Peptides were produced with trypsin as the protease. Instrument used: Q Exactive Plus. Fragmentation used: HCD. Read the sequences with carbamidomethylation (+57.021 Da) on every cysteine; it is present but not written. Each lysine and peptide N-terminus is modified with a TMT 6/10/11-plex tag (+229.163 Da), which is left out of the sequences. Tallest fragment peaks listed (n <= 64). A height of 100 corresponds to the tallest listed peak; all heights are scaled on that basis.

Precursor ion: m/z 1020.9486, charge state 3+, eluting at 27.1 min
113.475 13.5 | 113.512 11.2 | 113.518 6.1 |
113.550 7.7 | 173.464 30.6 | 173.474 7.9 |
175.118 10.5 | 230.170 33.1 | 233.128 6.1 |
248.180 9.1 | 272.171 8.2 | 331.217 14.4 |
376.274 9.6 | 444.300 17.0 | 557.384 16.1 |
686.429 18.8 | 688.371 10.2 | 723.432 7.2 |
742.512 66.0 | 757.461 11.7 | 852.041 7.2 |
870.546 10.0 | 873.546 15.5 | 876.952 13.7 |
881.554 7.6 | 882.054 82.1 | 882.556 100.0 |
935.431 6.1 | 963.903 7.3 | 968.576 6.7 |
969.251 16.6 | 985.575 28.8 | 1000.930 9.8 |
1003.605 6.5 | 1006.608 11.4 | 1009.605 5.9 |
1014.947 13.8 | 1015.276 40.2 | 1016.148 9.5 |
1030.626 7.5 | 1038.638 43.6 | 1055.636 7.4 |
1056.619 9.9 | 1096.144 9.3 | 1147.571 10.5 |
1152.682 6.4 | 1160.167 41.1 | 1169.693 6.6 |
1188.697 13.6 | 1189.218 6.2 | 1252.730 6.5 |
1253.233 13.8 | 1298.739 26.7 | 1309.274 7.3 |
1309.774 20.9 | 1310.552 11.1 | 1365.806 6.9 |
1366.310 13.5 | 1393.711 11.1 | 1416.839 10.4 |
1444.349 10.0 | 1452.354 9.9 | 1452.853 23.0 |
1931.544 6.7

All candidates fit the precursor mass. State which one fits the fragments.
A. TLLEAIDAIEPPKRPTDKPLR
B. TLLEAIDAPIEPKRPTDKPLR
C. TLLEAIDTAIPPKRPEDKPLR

TLLEAIDAIEPPKRPTDKPLR, choice A. Matching the b and y ions to the spectrum gives 22 for A, 19 for B and 16 for C.

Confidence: 99%
Peak identities: y(1) = 175.12 | tag ion = 230.17 | b(1) = 331.22 | b(2) = 444.30 | b(3) = 557.38 | b(4) = 686.43 | y(4) = 742.51 | b(5) = 757.46 | b(6) = 870.55 | y(11)-17^2 = 873.55 | y(11)^2 = 882.05 | y(11)^2 iso1 = 882.56 | b(7) = 985.58 | b(14)^2 = 1003.61 | precursor-18^3 = 1014.95 | precursor-17^3 = 1015.28 | y(14)^2 = 1038.64 | y(7) = 1055.64 | b(8) = 1056.62 | y(15)^2 = 1096.14 | y(16)^2 = 1152.68 | b(17)^2 = 1160.17 | b(9) = 1169.69 | y(18)^2 = 1252.73 | y(18)^2 iso1 = 1253.23 | b(10) = 1298.74 | y(19)^2 = 1309.27 | y(19)^2 iso1 = 1309.77 | y(20)^2 = 1365.81 | y(20)^2 iso1 = 1366.31